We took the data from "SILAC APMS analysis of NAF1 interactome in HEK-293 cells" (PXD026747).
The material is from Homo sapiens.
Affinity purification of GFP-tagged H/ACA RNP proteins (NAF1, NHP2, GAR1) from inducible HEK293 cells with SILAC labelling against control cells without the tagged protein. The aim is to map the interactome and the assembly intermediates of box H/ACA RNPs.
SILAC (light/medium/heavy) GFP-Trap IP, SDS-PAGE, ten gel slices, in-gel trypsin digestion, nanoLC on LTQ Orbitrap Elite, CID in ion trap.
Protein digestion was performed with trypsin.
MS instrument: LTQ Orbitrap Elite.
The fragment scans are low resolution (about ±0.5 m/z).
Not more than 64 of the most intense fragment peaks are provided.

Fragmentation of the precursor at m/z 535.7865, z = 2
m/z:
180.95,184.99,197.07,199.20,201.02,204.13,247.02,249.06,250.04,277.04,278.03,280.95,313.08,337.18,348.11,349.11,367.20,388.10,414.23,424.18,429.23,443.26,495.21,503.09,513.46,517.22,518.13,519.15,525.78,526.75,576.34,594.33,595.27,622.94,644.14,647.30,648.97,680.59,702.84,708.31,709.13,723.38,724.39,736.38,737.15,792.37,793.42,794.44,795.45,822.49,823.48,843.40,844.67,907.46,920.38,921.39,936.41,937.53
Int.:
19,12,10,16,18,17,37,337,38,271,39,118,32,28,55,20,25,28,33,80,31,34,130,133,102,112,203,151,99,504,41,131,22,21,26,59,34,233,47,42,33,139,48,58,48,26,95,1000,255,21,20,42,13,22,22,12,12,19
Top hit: YLAEVASGEK(+4)
ID confidence: confident
Other possibilities: nothing close
Mods: a SILAC label on K10; Theoretical neutral mass: 1069.5593 Da; Error: -0.8 ppm; Intensity explained: 59%; Bonds covered: 8 of 9; Taxon: Homo sapiens; Precursor neutral mass: 1069.558 Da
Ion assignments: y3+ at 337.18 | y4+ at 424.18 | y5+ at 495.21 | y6+ at 594.33 | y7+ at 723.38 | y8+ at 794.44 | y9+ at 907.46 | b2+ at 277.04 | b3+ at 348.11 | b6+ at 647.30 | b9+ at 920.38 | a2+ at 249.06 | p-H2O++ at 526.75 | y6+ isotope at 595.27 | y7+ isotope at 724.39 | y8+ isotope at 795.45 | b9+ isotope at 921.39